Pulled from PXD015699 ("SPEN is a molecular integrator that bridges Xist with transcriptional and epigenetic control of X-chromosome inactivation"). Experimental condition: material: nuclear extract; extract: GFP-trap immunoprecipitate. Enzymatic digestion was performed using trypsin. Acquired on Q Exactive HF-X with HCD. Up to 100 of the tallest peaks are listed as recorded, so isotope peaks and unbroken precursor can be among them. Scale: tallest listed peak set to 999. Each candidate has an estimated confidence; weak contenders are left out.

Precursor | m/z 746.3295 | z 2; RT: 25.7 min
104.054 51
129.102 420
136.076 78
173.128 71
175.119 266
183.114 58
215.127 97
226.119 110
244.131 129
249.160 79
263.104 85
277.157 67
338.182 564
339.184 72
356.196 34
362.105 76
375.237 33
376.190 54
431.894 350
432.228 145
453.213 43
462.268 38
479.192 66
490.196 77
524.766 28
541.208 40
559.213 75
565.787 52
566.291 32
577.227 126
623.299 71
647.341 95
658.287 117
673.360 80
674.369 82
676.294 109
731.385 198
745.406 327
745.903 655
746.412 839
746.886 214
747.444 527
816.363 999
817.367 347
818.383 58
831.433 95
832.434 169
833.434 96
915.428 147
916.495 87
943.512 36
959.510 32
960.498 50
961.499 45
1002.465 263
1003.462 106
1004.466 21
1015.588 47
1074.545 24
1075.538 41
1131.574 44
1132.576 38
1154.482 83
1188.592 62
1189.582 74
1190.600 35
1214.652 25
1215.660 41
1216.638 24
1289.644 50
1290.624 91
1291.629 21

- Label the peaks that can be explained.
  104.05,M immonium
136.08,Y immonium
175.12,y1
244.13,internal-DK
338.18,y2
339.18,y2 isotope
362.11,b3
453.21,y3
479.19,internal-PHED
490.20,b4
559.21,b5-H2O
565.79,y9++
566.29,y9++ isotope
577.23,b5
623.30,y10++
658.29,b6-H2O
676.29,b6
816.36,y6
817.37,y6 isotope
915.43,y7
1002.47,y8
1003.46,y8 isotope
1004.47,y8 2nd isotope
1154.48,b10

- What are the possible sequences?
  1. MDDKSVPHEDYR (confidence 0.99)

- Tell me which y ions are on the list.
  y1, y2, y3, y6, y7, y8, y9 and y10.